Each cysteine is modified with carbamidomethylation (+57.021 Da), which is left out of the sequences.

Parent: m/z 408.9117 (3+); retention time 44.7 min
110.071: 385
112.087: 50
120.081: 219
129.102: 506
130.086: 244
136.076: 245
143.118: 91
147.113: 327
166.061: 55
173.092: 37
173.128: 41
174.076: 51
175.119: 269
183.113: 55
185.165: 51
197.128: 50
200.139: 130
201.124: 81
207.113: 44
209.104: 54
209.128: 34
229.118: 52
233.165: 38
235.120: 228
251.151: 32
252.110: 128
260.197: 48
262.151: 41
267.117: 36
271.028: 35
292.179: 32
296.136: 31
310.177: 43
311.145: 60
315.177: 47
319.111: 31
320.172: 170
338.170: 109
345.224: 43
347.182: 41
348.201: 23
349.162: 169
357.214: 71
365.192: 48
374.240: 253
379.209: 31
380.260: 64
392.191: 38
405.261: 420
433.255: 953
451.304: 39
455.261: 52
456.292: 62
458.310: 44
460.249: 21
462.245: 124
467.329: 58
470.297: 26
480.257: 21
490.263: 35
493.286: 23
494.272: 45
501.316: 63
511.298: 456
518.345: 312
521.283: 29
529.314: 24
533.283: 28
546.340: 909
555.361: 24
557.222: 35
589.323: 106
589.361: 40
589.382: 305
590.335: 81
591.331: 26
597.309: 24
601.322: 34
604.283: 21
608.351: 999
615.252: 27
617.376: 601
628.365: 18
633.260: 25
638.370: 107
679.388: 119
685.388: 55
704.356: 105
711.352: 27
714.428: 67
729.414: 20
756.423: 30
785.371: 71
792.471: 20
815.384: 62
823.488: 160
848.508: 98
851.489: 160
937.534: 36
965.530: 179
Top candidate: RYILAPHNLK (99%)
Molecular formula: C57H93N17O13; Calculated monoisotopic mass: 1223.7139 Da; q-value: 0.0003
Peaks accounted for: 110.071 [imm. H], 112.087 [imm. R-NH3], 129.102 [y1-H2O], 130.086 [y1-NH3], 136.076 [imm. Y], 147.113 [y1], 235.120 [internal-PH], 252.110 [internal-HN], 260.197 [y2], 292.179 [a2], 320.172 [b2], 349.162 [internal-PHN], 357.214 [y3-NH3], 365.192 [internal-HNL], 374.240 [y3], 405.261 [a3], 433.255 [b3], 462.245 [internal-PHNL], 493.286 [y4-H2O], 494.272 [y4-NH3], 511.298 [y4], 518.345 [a4], 529.314 [b4-NH3], 546.340 [b4], 589.382 [a5], 591.331 [y5-NH3], 608.351 [y5], 617.376 [b5], 679.388 [y6], 714.428 [b6], 792.471 [y7], 823.488 [a7], 851.489 [b7], 937.534 [a8], 965.530 [b8]

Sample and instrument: The proteins were cleaved with trypsin. Instrument used: Orbitrap Exploris 480.